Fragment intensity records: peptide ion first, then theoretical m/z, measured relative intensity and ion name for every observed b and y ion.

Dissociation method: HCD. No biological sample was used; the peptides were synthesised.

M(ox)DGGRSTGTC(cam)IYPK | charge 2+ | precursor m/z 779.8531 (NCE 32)
147.113 877 <y1>, 244.166 10000 <y2>, 263.070 269 <b2>
407.229 2407 <y3>, 440.185 169 <b9 2+>, 520.200 1312 <b10 2+>
520.313 130 <y4>, 576.742 249 <b11 2+>, 648.822 2927 <y12 2+>
879.362 567 <b9>, 939.460 166 <y8>, 1026.492 163 <y9>
1039.393 1498 <b10>, 1152.477 2405 <b11>, 1315.541 3811 <b12>

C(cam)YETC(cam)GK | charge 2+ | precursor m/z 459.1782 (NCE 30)
147.113 5132 <y1>, 204.134 6006 <y2>, 324.101 840 <b2>
364.165 3823 <y3>, 465.213 6304 <y4>, 594.255 10000 <y5>
757.319 4429 <y6>

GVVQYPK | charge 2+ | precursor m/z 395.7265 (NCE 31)
147.113 1884 <y1>, 157.097 3210 <b2>, 244.166 10000 <y2>
256.166 413 <b3>, 317.682 1300 <y5 2+>, 407.229 5562 <y3>
535.287 2905 <y4>, 634.356 9590 <y5>

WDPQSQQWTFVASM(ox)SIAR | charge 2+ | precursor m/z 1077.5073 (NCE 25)
175.119 177 <y1>, 246.156 170 <y2>, 446.272 159 <y4>
527.225 133 <b4>, 614.257 145 <b5>, 680.340 526 <y6>
742.315 373 <b6>, 751.377 1267 <y7>, 850.445 610 <y8>
870.374 723 <b7>, 926.954 10000 <y16 2+>, 984.468 399 <y17 2+>
997.514 956 <y9>, 1056.453 418 <b8>, 1098.561 1080 <y10>
1284.641 1172 <y11>, 1304.569 215 <b10>, 1403.638 214 <b11>
1412.699 727 <y12>, 1540.758 409 <y13>, 1627.790 623 <y14>

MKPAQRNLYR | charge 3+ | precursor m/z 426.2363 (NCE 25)
175.119 83 <y1>, 260.143 312 <b2>, 338.182 10 <y2>
361.209 6 <y5 2+>, 425.238 27 <y6 2+>, 451.266 8 <y3>
460.757 114 <y7 2+>, 509.283 10000 <y8 2+>, 551.795 4 <b9 2+>
565.309 23 <y4>, 573.331 430 <y9 2+>

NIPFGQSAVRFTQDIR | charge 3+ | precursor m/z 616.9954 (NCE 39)
175.119 2296 <y1>, 228.134 544 <b2>, 288.203 10000 <y2>
325.187 61 <b3>, 403.230 128 <y3>, 531.289 72 <y4>
553.309 70 <y9 2+>, 596.825 251 <y10 2+>, 660.855 126 <y11 2+>
689.365 1394 <y12 2+>, 762.900 1289 <y13 2+>, 779.405 347 <y6>
811.426 1981 <y14 2+>, 1192.643 53 <y10>